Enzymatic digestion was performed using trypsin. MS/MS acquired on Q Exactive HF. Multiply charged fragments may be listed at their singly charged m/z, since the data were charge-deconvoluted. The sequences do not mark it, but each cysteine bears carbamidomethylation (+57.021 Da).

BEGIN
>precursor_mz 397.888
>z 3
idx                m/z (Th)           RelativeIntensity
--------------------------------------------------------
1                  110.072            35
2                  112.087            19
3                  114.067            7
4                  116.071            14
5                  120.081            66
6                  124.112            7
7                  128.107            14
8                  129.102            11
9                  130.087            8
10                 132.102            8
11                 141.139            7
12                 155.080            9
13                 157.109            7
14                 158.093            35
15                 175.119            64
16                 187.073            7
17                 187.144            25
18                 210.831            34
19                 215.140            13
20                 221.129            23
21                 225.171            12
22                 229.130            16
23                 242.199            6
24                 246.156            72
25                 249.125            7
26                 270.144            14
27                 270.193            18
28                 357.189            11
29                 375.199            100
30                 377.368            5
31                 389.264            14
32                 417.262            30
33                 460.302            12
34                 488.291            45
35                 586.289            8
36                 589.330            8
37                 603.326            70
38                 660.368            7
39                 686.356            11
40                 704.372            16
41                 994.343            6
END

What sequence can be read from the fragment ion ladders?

The precursor appears at m/z 397.888 with charge 3+; its neutral mass is 1190.642 Da.

y ions read from the C-terminal end; the starting point is water plus a proton (19.018):
y1 175.119: +156.101 = R
y2 246.156: +71.037 = A
y3 375.199: +129.043 = E
y5 589.330: +214.131 = a mass that would fit L/I + T
Beyond the last y ion, up to the whole peptide (MH+): 602.32 = residues left unassigned

b ions read from the N-terminal end; the starting point is a proton (1.007):
b2 270.193: +269.186 = a mass that would fit L/I + R
b3 417.262: +147.069 = F
b ion 603.326: +186.064 = a mass that would fit W, or A + D, or E + G
b ion 704.372: +101.046 = T

Joining the ladders at b 704.372 and y 375.199: 113.09 = L/I

Putting the steps together: [269.186 Da]F[186.064 Da]TLEAR. This is not a full sequence. L = Leu or Ile.

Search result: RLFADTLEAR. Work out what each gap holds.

269.186 = RL (calculated 269.185)
186.064 = AD (calculated 186.064)
Total: 1190.641 Da calculated, 1190.642 Da from the precursor.

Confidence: 0.99
What each peak is: 175.119: y1 +R, 246.156: y2 +A, 375.199: y3 +E, 589.330: y5 +TL, 270.193: b2 +RL, 417.262: b3 +F, 603.326: b5 +AD, 704.372: b6 +T, 157.109: y1-18, 158.093: y1-17, 229.130: y2-17, 357.189: y3-18, 686.356: b6-18, 242.199: a2, 389.264: a3, 187.073: internal AD, 187.144: internal TL-28, 215.140: internal TL, 112.087: R-17 immonium, 120.081: F immonium